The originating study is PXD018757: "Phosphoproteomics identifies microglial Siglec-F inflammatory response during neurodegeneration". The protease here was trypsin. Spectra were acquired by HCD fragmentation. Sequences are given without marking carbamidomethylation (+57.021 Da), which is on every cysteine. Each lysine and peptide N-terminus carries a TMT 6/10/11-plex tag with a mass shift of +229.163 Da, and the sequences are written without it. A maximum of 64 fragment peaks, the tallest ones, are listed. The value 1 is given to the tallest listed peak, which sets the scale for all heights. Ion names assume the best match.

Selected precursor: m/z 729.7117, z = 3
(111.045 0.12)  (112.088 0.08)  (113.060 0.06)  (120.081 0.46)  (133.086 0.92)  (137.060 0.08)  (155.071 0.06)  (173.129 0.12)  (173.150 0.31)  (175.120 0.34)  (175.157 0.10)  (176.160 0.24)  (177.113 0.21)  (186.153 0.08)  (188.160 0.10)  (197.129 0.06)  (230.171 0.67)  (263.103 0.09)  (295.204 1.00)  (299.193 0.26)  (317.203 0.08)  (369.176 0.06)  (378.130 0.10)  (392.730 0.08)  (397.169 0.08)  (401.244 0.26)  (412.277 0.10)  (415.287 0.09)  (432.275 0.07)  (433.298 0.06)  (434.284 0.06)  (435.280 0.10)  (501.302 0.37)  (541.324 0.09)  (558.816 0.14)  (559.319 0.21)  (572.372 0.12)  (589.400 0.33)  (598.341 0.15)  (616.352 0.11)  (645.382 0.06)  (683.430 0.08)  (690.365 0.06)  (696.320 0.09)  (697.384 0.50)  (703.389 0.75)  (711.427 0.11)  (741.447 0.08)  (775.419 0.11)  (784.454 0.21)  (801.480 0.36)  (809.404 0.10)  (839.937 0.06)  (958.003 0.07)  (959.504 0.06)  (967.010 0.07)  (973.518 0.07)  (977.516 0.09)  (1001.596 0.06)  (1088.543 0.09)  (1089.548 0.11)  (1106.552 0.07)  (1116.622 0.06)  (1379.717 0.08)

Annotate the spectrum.
y1 +R at 175.12, y3 +GK at 589.40, y3²⁺ at 295.20, y5 +PD at 801.48, y5²⁺ at 401.24, y7 +TV at 1001.60, y7²⁺ at 501.30, y8 +D at 1116.62, y8²⁺ at 558.82, b1 +S(ph) at 397.17, b4 +LEG at 696.32, b5 +I at 809.40, y3-NH3 at 572.37, y5-NH3 at 784.45, y5-NH3²⁺ at 392.73, b2-H3PO4 at 412.28, b3-H3PO4 at 541.32, b4-H3PO4 at 598.34, b5-H3PO4 at 711.43, b7-H3PO4 at 973.52, b8-H3PO4 at 1088.54, a1 at 369.18, internal-VP at 197.13, internal-FD at 263.10, internal-FDD at 378.13, internal-GK at 415.29, immonium R-NH3 at 112.09, immonium F at 120.08, intact tag at 230.17, b8-H3PO4+i at 1089.55

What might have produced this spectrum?
S(ph)LEGIFDDTVPDGKR
P(correct): 99%